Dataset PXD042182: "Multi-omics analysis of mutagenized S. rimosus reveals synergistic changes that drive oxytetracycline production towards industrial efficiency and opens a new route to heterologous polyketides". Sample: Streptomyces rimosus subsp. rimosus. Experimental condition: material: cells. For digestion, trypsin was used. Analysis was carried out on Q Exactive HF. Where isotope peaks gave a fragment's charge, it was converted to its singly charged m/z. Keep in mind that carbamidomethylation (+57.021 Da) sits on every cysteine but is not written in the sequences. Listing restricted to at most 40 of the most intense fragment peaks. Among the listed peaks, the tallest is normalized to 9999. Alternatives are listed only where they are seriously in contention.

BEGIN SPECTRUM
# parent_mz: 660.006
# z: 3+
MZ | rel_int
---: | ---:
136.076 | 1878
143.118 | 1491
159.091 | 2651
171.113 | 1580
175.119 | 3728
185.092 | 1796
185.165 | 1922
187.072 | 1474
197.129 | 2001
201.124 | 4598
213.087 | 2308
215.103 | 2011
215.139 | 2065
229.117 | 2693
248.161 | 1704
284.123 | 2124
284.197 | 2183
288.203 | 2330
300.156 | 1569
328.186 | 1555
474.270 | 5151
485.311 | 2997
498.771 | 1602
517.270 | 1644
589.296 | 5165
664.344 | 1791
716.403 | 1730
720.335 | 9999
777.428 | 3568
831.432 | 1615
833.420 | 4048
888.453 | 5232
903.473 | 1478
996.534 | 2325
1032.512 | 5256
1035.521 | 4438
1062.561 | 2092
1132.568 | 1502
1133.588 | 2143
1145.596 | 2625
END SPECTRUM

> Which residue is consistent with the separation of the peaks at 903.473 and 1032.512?
The interval measures 129.039 and matches glutamate (E), residue mass 129.043.

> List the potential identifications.
DPAALAHAVGELLMDGELR - 99%

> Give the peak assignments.
y1+ 175.12, y2+ 288.20, y4+ 474.27, y5+ 589.30, y6+ 720.34, y7+ 833.42, y10+ 1132.57, b2+ 213.09, b3+ 284.12, b10+ 903.47, b11+ 1032.51, b12+ 1145.60, a2+ 185.09, int. AV-CO 143.12, int. AV 171.11, int. GE 187.07, int. GEL 300.16